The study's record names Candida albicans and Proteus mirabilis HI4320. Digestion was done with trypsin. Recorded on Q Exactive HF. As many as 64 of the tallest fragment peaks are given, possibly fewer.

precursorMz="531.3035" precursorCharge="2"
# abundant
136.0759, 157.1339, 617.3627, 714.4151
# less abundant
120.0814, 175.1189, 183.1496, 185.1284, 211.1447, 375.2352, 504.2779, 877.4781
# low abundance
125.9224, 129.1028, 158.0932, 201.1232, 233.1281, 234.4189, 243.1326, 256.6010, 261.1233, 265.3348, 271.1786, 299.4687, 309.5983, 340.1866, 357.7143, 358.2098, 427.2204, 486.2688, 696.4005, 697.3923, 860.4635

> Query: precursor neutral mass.
The m/z less the proton mass (1.00728), all multiplied by 2, is 1060.592 Da.

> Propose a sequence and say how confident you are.
AIYPLESLR
Confidence in the match: very high, 99%

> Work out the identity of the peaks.
175.1189 = y1, 375.2352 = y3, 504.2779 = y4, 617.3627 = y5, 714.4151 = y6, 357.7143 = y6(2+), 877.4781 = y7, 185.1284 = b2, 158.0932 = y1-NH3, 271.1786 = y2-NH3, 358.2098 = y3-NH3, 486.2688 = y4-H2O, 696.4005 = y6-H2O, 697.3923 = y6-NH3, 157.1339 = a2, 183.1496 = internal-PL-CO, 201.1232 = internal-SL, 211.1447 = internal-PL, 233.1281 = internal-YP-CO, 243.1326 = internal-LE, 261.1233 = internal-YP, 340.1866 = internal-PLE, 427.2204 = internal-PLES, 136.0759 = imm Y

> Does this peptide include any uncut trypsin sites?
No.

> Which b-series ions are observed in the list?
b2.